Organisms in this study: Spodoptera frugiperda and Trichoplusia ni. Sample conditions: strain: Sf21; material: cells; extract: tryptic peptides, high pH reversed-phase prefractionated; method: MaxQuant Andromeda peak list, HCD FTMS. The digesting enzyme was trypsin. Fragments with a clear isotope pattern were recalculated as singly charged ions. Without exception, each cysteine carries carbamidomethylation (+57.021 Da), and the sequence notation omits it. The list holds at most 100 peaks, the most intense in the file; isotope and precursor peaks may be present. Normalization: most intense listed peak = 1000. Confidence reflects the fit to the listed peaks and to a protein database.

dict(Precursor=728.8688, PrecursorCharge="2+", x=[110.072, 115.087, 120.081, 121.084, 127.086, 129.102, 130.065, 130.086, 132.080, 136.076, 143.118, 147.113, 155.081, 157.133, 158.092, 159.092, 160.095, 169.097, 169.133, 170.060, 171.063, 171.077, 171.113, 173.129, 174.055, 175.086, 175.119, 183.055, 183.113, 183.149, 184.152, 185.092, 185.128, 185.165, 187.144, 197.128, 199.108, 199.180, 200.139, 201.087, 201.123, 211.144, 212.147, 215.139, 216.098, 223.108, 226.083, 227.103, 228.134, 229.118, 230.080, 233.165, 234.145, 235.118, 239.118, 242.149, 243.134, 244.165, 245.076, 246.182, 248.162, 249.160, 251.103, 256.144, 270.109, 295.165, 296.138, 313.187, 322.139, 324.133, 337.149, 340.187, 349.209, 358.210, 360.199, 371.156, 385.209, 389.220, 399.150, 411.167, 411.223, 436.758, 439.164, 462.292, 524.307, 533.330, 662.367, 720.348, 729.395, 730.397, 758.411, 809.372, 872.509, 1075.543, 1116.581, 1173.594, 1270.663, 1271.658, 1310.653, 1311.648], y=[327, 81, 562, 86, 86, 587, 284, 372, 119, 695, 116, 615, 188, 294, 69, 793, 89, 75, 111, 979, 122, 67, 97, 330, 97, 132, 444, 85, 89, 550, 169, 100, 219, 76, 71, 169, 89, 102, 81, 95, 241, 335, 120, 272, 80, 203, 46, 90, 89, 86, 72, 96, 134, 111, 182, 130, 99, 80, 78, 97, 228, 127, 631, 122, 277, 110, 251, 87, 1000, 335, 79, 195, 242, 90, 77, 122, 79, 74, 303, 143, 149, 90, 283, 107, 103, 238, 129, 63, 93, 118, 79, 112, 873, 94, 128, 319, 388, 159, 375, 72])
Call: WPGDEPLEALTTK, near certain
Modifications: none
Precursor error: -1.0 ppm
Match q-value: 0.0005
Measured neutral mass: 1455.723 Da
Peak identities:
y_1-H2O+ 129.102
y_1-NH3+ 130.086
y_1+ 147.113
imm(W) 159.092
imm(W) isotope 160.095
y_2+ 248.162
a_2+ 256.144
int(PGD) 270.109
int(EPL) 340.187
y_3+ 349.209
int(PGDE) 399.150
int(PLEA) 411.223
y_8++ 436.758
y_4+ 462.292
int(PLEAL) 524.307
y_5+ 533.330
y_6+ 662.367
p-NH3++ 720.348
y_8+ 872.509
y_10+ 1116.581
y_11+ 1173.594
y_12+ 1270.663
y_12+ isotope 1271.658